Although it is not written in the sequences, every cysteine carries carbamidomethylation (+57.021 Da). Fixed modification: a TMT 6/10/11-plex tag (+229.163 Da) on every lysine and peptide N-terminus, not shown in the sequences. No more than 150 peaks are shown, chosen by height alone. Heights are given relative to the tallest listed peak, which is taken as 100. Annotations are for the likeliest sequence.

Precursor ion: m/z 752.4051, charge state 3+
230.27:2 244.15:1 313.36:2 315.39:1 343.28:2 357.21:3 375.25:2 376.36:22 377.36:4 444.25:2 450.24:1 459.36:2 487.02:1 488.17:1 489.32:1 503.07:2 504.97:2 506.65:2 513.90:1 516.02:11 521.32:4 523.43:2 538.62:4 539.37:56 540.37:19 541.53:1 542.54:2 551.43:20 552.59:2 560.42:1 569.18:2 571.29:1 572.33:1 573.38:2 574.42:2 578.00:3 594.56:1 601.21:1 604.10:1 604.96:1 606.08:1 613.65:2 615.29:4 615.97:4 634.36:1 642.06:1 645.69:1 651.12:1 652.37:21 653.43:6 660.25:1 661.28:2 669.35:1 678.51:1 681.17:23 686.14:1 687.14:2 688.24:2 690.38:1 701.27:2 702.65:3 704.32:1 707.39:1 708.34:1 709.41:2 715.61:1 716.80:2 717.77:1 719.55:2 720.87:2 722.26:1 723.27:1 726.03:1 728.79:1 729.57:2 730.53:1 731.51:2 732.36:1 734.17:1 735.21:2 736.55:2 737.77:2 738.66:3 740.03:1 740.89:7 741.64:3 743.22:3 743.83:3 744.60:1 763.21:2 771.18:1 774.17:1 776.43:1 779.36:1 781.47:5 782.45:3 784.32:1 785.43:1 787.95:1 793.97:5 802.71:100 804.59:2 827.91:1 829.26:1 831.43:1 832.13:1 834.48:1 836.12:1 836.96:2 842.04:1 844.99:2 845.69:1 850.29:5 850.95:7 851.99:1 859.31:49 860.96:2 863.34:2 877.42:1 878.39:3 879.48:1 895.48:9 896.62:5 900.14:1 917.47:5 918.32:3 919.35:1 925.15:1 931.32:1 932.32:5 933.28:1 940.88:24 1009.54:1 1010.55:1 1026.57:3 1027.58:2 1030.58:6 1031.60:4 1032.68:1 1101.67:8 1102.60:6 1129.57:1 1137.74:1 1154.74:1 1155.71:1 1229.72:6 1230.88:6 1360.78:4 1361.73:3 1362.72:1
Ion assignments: y1 +K (376.36), y2 +Y (539.37), y3 +I (652.37), y4 +E (781.47), y5 +N (895.48), y6 +M (1026.57), y7(2+) +Q (578.00), b6 (917.47), b7 +L (1030.58), b7(2+) (516.02), b8 +A (1101.67), b8(2+) (551.43), b9 +Q (1229.72), b9(2+) (615.29), b10 +M (1360.78), b10(2+) (681.17), b12(2+) +NE (802.71), b13(2+) +I (859.31), b14(2+) +Y (940.88), y2-H2O (521.32), y1 M+1 (377.36), y2 M+1 (540.37), y3 M+1 (653.43), y4 M+1 (782.45), y5 M+1 (896.62), b6 M+1 (918.32), y6 M+1 (1027.58), b7 M+1 (1031.60), b8 M+1 (1102.60), b10 M+1 (1361.73)
Matches:
  LTEQTDLAQMNEIYK | 99%
Modified residues: only the fixed ones; Error: +0.6 ppm; Matched intensity: 68%; Termini: one end was not made by the enzyme; Order taken from the database: L1-D6

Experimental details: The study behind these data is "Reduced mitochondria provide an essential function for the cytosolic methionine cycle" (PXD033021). The material is from Paratrimastix pyriformis. Recorded for this sample: material: cells; tmt channels: differential centrifugation subcellular fractions (LOPIT). The digestion used trypsin. Instrument: Orbitrap Fusion; fragmentation: CID. The fragment scans are low resolution (about ±0.5 m/z).